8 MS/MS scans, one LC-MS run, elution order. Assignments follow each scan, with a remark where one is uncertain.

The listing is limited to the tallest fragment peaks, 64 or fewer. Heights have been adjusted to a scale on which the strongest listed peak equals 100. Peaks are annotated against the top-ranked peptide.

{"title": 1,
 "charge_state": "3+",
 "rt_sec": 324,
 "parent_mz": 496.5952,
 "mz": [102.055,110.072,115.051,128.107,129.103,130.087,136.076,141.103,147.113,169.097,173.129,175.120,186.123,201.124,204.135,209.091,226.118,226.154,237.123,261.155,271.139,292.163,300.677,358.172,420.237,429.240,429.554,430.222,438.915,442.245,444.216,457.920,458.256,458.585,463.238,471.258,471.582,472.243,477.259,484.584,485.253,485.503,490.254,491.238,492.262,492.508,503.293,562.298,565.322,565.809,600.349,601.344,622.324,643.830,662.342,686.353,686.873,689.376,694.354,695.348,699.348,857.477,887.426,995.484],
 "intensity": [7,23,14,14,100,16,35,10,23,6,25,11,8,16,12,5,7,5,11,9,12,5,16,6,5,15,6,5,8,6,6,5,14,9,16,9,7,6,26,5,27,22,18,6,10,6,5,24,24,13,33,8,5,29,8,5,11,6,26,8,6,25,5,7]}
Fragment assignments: 129.103 y1-H2O | 136.076 imm Y | 600.349 y4 | 643.830 y9++ | 477.259 int(HPK(gg)) | 694.354 y10++ | 173.129 a2 | 562.298 y8++ | 110.072 imm H | 147.113 y1 | 490.254 precursor-H2O+++ | 300.677 y4++ | 130.087 y1-NH3 | 463.238 y10+++ | 201.124 b2 | 261.155 y2 | 995.484 y7 | 102.055 imm E | 429.554 y9+++ | 444.216 b7++ | 887.426 b7 | 503.293 y3 | 292.163 y4-NH3++
Call: VTYKEEHPK(gg)NK via the M+1 peak (99%)
Molecular formula: C65H103N19O21
Bond coverage: 8 of 10

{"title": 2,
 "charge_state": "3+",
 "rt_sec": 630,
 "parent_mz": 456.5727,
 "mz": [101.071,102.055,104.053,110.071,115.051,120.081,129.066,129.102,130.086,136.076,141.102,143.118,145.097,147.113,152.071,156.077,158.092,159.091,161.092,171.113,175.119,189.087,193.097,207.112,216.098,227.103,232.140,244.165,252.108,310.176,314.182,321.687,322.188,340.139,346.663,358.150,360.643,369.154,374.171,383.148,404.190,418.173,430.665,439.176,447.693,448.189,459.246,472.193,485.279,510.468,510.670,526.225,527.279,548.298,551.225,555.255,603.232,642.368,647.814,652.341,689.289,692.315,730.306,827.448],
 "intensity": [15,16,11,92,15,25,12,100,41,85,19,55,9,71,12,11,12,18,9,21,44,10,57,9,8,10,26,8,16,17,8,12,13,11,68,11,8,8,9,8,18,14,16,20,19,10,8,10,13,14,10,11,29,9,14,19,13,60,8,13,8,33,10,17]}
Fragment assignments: 642.368 y5 | 143.118 a2 | 175.119 y1 | 527.279 y9++ | 232.140 y2 | 171.113 b2 | 827.448 y7 | 102.055 imm E | 321.687 y5++ | 158.092 y1-NH3
Call: AVGSPENAPAK(gg)GR (99%)
Molecular formula: C56H94N20O20
Bond coverage: 6 of 12
Specificity: one end was not made by the enzyme

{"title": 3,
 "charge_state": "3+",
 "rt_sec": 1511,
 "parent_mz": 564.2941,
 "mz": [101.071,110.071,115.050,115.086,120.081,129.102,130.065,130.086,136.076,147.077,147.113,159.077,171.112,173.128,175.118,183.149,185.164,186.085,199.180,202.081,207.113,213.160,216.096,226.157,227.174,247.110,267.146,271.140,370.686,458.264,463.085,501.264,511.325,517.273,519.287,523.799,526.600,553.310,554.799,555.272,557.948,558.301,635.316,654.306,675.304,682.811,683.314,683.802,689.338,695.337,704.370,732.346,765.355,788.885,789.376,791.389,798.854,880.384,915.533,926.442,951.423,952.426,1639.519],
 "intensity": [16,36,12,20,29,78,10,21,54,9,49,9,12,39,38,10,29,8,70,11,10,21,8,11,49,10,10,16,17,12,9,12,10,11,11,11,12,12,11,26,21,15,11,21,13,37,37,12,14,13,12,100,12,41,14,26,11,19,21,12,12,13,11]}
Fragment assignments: 732.346 y12++ | 199.180 a2 | 227.174 b2 | 788.885 y13++ | 175.118 y1 | 683.314 y11++ M+1 | 682.811 y11++ | 654.306 y10++ | 557.948 precursor-H2O+++ | 880.384 y7 | 271.140 int(VGN) | 952.426 y8 M+1 | 765.355 y6 | 951.423 y8 | 519.287 y4
Call: ILVGNK(gg)ADMDESKR via the M+1 peak (99%)
Molecular formula: C69H120N22O25S
Bond coverage: 9 of 13

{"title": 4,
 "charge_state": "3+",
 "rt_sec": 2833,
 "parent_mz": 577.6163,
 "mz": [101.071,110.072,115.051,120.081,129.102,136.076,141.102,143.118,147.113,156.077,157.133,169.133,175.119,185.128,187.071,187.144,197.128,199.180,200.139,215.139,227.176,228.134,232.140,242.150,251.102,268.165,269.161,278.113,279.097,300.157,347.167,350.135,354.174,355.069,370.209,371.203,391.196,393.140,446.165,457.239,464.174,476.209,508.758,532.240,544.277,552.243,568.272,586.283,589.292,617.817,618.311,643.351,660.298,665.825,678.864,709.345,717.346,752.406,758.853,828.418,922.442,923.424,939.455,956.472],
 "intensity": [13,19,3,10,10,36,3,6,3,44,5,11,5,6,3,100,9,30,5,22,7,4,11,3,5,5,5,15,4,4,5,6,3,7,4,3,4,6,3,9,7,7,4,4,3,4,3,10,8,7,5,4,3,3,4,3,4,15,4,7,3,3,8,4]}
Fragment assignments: no ion series assigned
Call: no confident match

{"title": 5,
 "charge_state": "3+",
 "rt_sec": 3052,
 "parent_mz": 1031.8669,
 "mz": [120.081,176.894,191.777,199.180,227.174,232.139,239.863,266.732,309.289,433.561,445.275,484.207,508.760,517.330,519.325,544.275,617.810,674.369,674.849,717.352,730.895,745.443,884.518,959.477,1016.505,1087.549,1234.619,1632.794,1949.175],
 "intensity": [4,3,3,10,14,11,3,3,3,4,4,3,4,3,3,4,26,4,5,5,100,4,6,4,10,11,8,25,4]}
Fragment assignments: no ion series assigned
Call: unknown

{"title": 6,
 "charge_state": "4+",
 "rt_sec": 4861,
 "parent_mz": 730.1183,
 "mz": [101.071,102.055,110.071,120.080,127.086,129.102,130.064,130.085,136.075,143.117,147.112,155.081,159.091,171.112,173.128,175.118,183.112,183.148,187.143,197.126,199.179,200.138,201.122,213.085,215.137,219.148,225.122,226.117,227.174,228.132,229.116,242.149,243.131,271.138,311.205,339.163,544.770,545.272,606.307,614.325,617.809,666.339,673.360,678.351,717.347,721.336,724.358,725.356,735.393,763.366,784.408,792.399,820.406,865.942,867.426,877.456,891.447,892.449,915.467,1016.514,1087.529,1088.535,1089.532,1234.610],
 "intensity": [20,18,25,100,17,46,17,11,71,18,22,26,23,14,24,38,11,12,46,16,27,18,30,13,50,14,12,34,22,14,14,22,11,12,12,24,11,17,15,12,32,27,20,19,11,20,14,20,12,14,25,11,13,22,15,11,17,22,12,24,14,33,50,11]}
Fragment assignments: 120.080 imm F | 175.118 y1 | 1088.535 b9 M+1 | 110.071 imm H | 784.408 y6 | 892.449 y21+++ | 865.942 y13++ | 242.149 b2 | 101.071 imm Q | 725.356 precursor-H2O++++ | 678.351 y10++ | 102.055 imm E | 1087.529 b9 | 915.467 y14++ | 225.122 b2-NH3 | 614.325 b5 | 792.399 y12++
Call: LQQLMSEEQVFDLTEVK(gg)PHEFVR via the M+1 peak (80%); else something unlisted (20%)

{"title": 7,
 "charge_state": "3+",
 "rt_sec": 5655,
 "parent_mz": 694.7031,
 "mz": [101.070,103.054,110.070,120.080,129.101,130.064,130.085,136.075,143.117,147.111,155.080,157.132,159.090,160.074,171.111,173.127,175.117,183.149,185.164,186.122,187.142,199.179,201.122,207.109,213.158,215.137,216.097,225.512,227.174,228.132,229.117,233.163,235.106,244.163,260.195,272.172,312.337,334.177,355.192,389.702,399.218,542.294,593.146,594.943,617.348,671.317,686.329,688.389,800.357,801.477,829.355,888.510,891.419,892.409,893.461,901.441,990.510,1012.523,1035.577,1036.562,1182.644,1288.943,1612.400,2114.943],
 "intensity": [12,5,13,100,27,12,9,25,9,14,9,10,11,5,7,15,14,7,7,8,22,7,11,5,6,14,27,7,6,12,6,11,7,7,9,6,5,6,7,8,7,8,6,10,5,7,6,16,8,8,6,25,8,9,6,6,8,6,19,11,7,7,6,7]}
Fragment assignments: 120.080 imm F | 216.097 b2 | 129.101 y1-H2O | 888.510 y7 | 1035.577 y8 | 688.389 y5 | 147.111 y1 | 260.195 y2 | 130.085 y1-NH3 | 542.294 b5 | 801.477 y6 | 990.510 y16++ | 1182.644 y9
Call: TNLNVEEVFFSIAK(gg)DIK via the M+1 peak (99%)
Molecular formula: C94H149N23O30
Bond coverage: 10 of 16

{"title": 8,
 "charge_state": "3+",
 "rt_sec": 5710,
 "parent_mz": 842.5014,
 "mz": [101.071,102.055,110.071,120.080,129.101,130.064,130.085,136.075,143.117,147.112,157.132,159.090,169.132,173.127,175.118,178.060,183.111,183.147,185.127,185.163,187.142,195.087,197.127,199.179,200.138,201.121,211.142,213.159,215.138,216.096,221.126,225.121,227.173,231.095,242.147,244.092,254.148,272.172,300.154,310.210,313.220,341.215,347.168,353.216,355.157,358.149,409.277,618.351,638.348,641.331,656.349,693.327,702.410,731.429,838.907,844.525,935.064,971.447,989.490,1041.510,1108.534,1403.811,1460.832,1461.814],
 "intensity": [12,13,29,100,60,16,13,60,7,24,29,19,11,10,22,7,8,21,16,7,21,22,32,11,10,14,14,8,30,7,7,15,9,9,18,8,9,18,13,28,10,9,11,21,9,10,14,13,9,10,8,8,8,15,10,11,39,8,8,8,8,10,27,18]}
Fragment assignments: 129.101 y1-H2O | 136.075 imm Y | 935.064 y17++ | 157.132 a2 | 310.210 int(PVL) | 1460.832 y13 | 147.112 y1 | 353.216 int(VGPV) | 242.147 b3 | 185.127 b2 | 731.429 y6 | 409.277 int(VPVL) | 201.121 y2-NH3 | 130.085 y1-NH3 | 618.351 y5 | 844.525 y7 | 1403.811 y12 | 313.220 a4 | 200.138 y2-H2O | 254.148 int(VGP) | 341.215 b4 | 638.348 b7-H2O | 656.349 b7 | 702.410 y12++
Call: ALGVDTVPVLVGPVSYLLLSK(gg)AAK via the M+1 peak (90%)
Molecular formula: C117H198N28O33
Bond coverage: 10 of 23

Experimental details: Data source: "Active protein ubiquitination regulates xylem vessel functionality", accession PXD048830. Species of origin: Arabidopsis thaliana. Recorded for this sample: material: seedling; treatment: dexamethasone (DEX); dose: 10 uM; time: 6 h; medium: Murashige and Skoog medium; extract: ubiquitin remnant (K-ε-GG) peptide immunoprecipitation. Peptides were generated by digestion with trypsin. How were the spectra acquired? On Q Exactive Plus, using HCD.